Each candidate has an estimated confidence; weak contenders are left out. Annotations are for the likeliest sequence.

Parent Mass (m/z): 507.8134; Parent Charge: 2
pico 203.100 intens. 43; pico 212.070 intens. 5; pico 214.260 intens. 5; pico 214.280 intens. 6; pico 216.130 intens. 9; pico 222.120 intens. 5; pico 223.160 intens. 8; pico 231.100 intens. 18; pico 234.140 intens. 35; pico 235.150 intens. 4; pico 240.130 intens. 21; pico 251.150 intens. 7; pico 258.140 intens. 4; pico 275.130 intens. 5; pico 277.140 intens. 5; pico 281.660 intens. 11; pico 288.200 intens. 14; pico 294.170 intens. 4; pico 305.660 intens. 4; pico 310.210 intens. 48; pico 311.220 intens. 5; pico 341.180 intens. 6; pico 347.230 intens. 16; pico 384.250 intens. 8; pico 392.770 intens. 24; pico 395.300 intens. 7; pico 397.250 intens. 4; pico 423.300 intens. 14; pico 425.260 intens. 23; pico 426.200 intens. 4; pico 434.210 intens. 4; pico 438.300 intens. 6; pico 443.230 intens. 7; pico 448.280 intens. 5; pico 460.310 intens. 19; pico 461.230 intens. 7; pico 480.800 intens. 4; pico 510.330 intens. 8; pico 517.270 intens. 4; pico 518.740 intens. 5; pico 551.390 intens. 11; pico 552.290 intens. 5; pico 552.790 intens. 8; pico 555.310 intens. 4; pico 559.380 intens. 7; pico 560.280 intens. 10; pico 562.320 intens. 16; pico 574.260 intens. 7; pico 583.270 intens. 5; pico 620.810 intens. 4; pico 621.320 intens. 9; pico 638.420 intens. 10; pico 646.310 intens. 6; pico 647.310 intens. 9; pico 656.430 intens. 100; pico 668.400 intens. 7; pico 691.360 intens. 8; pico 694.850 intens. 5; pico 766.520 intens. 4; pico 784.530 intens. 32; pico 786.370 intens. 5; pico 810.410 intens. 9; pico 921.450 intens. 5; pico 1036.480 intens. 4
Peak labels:
y_3+ +LSK	347.23
y_4+ +L	460.31
y_5+ +V	559.38
y_6+ +P	656.43
y_7+ +K	784.53
y_7++	392.77
b_2+ +TE	231.10
b_5+ +KPV	555.31
b_6+ +L	668.40
y_2-H2O+	216.13
y_6-H2O+	638.42
y_7-H2O+	766.52
y_7-NH3++	384.25
y_8-H2O++	448.28
b_3-H2O+	341.18
a_2+	203.10
int(PVLL)	423.30
int(PVLLS)	510.33
Putative IDs:
1. TEKPVLLSK: 99%
PTMs: none
Theoretical neutral mass: 1013.6121 Da
Error: +0.1 ppm
Matched intensity: 46%
Bonds covered: 5 of 8
Taxon: Rattus norvegicus
Precursor neutral mass: 1013.612 Da
Order not fixed by the main ion series: T1-E2, L7-K9

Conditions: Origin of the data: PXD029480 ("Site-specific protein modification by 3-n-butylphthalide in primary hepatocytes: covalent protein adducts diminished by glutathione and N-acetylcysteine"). organism=Rattus norvegicus. Primary rat hepatocyte proteins digested and analysed by LC-MS/MS on a Q Exactive HF-X to identify 3-OH-NBP-modified Cys, Lys and Ser sites. The peptides come from proteins digested with trypsin. Note that the instrument was Q Exactive HF-X.